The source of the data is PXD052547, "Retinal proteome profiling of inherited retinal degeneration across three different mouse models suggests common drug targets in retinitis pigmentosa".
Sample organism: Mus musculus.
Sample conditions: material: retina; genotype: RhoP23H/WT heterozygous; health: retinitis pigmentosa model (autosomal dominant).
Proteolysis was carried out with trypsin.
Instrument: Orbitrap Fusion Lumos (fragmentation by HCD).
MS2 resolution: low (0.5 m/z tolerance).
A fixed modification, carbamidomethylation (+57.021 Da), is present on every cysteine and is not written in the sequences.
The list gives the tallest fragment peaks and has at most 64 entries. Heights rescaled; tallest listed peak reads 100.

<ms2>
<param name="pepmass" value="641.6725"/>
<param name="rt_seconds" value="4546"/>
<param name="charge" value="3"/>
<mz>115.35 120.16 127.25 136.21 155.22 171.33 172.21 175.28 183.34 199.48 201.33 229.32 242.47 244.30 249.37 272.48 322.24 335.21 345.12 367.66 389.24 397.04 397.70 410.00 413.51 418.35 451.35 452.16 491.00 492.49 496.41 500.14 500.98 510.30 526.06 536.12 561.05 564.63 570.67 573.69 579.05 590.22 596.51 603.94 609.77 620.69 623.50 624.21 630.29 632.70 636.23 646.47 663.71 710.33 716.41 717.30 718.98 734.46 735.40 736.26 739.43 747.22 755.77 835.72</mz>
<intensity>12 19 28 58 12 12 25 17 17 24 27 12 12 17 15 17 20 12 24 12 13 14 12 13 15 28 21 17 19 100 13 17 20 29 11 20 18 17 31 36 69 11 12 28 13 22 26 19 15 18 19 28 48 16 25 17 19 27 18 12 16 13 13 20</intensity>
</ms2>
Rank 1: GNPTVEVDLYTAK(carb)GLFR
Assignment confidence: 90%
Modifications: carbamylation on K13; Formula: C86H135N23O27; Calculated mass: 1921.9898 Da; Precursor neutral mass: 1921.996 Da
Assigned peaks: {"492.49": "y4", "136.21": "imm Y", "663.71": "y11++ or y5", "418.35": "y3-NH3 or y7++", "734.46": "y6", "172.21": "b2", "451.35": "b5-H2O", "322.24": "y2", "835.72": "y7", "120.16": "imm F", "500.14": "y8++", "175.28": "y1", "155.22": "b2-NH3"}